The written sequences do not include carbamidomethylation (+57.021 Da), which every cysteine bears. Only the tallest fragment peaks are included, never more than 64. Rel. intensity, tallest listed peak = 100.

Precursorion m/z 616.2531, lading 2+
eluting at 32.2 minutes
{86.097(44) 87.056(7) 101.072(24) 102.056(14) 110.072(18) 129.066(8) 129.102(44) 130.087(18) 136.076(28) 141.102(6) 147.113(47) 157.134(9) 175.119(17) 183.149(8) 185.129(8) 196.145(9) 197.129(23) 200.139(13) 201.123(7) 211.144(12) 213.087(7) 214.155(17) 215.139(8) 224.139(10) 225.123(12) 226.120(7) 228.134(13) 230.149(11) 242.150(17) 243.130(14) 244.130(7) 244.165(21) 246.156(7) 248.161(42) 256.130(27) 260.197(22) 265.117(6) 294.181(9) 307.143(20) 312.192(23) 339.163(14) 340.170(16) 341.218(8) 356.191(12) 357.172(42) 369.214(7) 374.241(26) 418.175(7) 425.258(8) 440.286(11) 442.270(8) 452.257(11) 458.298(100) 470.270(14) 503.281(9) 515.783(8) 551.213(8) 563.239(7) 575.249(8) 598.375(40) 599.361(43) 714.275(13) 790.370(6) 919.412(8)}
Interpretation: QLEM[+15.9949]YDECK [0.99]
Chemical formula: C50H78N12O20S2 | Monoisotopic mass: 1230.4897 Da | Mass error: +1.6 ppm | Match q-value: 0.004 | Observed mass: 1230.492 Da
Assignments:
  147.11 y1
  86.10 imm. L/I
  129.10 y1-H2O
  136.08 imm. Y
  101.07 a1
  307.14 y2
  130.09 y1-NH3
  214.16 a2
  242.15 b2
  102.06 imm. E
  714.28 y5
  225.12 b2-NH3
  224.14 b2-H2O
  551.21 y4
  418.18 y3-H2O

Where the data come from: Organisms in this study: Caenorhabditis elegans and Homo sapiens. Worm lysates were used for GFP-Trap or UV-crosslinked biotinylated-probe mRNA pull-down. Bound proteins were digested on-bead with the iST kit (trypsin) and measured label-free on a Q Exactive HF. Peptides were produced with trypsin as the protease. Fragmentation: HCD; instrument: Q Exactive HF.